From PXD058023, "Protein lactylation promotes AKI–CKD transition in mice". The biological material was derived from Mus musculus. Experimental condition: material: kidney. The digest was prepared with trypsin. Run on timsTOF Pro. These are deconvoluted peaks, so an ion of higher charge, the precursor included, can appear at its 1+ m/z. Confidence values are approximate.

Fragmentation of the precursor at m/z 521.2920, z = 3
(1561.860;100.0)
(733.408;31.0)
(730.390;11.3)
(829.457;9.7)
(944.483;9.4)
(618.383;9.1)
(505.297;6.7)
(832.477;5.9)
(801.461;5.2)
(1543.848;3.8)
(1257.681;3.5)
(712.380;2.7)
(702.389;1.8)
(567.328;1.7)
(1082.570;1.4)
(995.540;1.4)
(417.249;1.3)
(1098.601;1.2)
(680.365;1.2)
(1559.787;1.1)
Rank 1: KHTLSYVDIK[Lactyl]TGK (leaning)
Precursor neutral mass: 1560.854 Da
Fragment annotation:
y4	505.297
y5	618.383
y6	733.408
y7	832.477
y8	995.540
y9	1082.570
b5	567.328
b6	730.390
b7	829.457
b8	944.483
b10	1257.681
b6-H2O	712.380
a6	702.389
a7	801.461
p	1561.860